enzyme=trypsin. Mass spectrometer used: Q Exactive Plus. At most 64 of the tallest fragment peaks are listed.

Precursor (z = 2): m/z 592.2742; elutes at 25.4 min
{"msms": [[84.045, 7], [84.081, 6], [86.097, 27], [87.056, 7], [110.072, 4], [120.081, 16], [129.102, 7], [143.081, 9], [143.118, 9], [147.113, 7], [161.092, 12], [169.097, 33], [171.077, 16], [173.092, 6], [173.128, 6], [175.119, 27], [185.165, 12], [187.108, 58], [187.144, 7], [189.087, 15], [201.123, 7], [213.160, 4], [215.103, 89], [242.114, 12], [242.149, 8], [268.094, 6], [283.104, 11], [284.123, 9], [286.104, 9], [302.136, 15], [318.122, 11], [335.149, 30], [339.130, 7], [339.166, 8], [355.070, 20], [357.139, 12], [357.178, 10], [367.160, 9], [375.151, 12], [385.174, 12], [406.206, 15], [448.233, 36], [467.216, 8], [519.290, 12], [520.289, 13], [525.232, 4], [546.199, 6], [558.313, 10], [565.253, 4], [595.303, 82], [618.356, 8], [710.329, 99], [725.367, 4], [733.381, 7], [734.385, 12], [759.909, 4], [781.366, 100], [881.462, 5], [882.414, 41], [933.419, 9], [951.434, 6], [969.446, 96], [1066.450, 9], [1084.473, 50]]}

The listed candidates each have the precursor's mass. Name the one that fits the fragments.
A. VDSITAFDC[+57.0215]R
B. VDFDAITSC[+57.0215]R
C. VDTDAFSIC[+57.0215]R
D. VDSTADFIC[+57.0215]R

D; VDSTADFIC[+57.0215]R. Matching b and y ions: 9 for A, 5 for B, 6 for C and 11 for D.

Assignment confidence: 99%
Matched peaks: imm(L/I) (86.097), imm(F) (120.081), internal ST-CO (161.092), internal ST-H2O (171.077), internal TA (173.092), y1 (175.119), a2 (187.108), internal ST (189.087), b2 (215.103), b3-H2O (284.123), b3 (302.136), y2-NH3 (318.122), y2 (335.149), internal DSTA (375.151), b4-H2O (385.174), y3 (448.233), y4 (595.303), y5 (710.329), y6 (781.366), y7 (882.414), y8-H2O (951.434), y8 (969.446), y9 (1084.473)